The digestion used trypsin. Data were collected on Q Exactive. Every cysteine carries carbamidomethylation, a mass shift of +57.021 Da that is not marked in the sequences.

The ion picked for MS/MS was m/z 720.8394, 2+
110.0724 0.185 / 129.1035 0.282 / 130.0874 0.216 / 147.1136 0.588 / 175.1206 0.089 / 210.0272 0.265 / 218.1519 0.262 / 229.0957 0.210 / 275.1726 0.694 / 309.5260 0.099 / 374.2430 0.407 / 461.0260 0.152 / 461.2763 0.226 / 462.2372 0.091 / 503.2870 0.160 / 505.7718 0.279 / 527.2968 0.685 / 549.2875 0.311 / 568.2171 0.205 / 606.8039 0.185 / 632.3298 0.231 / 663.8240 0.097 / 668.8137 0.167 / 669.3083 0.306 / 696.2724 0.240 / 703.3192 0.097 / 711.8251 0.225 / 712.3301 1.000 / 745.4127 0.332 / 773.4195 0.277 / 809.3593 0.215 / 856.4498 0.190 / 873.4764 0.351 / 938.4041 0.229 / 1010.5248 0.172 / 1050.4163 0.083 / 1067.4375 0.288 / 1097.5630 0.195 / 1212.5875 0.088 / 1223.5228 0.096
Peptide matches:
#1 NNDSHQIEEVGAK | almost certain, 99%
Calculated mass: 1439.6641 Da | Mass error: +0.1 ppm | Bonds covered: 12 of 12 | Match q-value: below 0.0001
Fragment matches:
110.0724 0.185 <immonium H> / 129.1035 0.282 <y1-H2O> / 130.0874 0.216 <y1-NH3> / 147.1136 0.588 <y1> / 175.1206 0.089 <?> / 210.0272 0.265 <?> / 218.1519 0.262 <y2> / 229.0957 0.210 <b2> / 275.1726 0.694 <y3> / 309.5260 0.099 <?> / 374.2430 0.407 <y4> / 461.0260 0.152 <?> / 461.2763 0.226 <?> / 462.2372 0.091 <?> / 503.2870 0.160 <y5> / 505.7718 0.279 <y9++> / 527.2968 0.685 <?> / 549.2875 0.311 <y10++> / 568.2171 0.205 <b5> / 606.8039 0.185 <y11++> / 632.3298 0.231 <y6> / 663.8240 0.097 <y12++> / 668.8137 0.167 <?> / 669.3083 0.306 <?> / 696.2724 0.240 <b6> / 703.3192 0.097 <?> / 711.8251 0.225 <?> / 712.3301 1.000 <prec-NH3++> / 745.4127 0.332 <y7> / 773.4195 0.277 <?> / 809.3593 0.215 <b7> / 856.4498 0.190 <y8-NH3> / 873.4764 0.351 <y8> / 938.4041 0.229 <b8> / 1010.5248 0.172 <y9> / 1050.4163 0.083 <b9-NH3> / 1067.4375 0.288 <b9> / 1097.5630 0.195 <y10> / 1212.5875 0.088 <y11> / 1223.5228 0.096 <b11>